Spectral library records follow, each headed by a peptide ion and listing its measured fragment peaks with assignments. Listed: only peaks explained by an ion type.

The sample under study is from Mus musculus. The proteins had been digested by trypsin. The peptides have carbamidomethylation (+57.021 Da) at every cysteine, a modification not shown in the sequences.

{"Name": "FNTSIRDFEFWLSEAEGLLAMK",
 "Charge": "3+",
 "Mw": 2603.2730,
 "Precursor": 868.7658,
 "masses": [120.0809, 129.1022, 130.0859, 147.1127, 159.0916, 201.0855, 201.1228, 245.0932, 258.1084, 262.1186, 278.1528, 288.1189, 306.1587, 330.1293, 334.1529, 349.1902, 462.2726, 632.3832, 722.3353, 761.4199, 778.8785, 832.4616, 961.4931, 981.4779, 1048.5306, 1110.5205, 1161.6191, 1257.5923, 1443.6654],
 "heights": [60, 13, 7, 16, 100, 4, 7, 4, 4, 9, 12, 6, 5, 7, 6, 17, 12, 22, 7, 16, 5, 24, 14, 6, 62, 40, 19, 65, 17],
 "ion": ["imm F", "y1-18", "y1-17", "y1", "imm W", "int EA", "int SI", "b2-17", "int AEG", "b2", "y2", "int SEA", "int FW-28", "int EAE", "int FW", "y3", "y4", "y6", "b11^2", "y7", "b12^2", "y8", "y9", "b8", "y10", "b9", "y11", "b10", "b11"]}
Estimated confidence: 0.99